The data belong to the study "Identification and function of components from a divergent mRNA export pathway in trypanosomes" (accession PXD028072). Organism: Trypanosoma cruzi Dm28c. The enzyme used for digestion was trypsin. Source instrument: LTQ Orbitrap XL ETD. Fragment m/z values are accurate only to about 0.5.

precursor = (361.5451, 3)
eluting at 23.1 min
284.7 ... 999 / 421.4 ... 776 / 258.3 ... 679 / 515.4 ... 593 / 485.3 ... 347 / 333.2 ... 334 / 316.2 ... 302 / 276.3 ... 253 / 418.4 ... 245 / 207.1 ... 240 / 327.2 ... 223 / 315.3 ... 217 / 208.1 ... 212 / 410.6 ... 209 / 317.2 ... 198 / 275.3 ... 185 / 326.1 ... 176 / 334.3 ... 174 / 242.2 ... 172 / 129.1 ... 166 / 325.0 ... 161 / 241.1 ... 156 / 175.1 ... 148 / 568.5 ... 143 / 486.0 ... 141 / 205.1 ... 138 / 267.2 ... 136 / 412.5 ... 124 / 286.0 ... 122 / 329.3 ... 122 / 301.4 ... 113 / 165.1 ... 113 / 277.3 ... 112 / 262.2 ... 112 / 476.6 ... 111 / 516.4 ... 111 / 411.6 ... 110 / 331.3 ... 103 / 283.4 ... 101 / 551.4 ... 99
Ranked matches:
1) LKPNDPASLK	99%
Formula: C48H83N13O15; Precursor error: +0.3 ppm; Intensity explained: 51%; Precursor neutral mass: 1081.613 Da; Residues the ladder does not order: P3-D5, A7-K10
Ions assigned: 242.2: b2 or y2-18; 258.3: y5^2+; 284.7: b5^2+; 329.3: y3-18; 333.2: b6^2+; 412.5: b8^2+ or y8-18^2+; 418.4: y4; 421.4: y8^2+; 485.3: y9^2+; 515.4: y5; 516.4: y5 isotope; 568.5: b5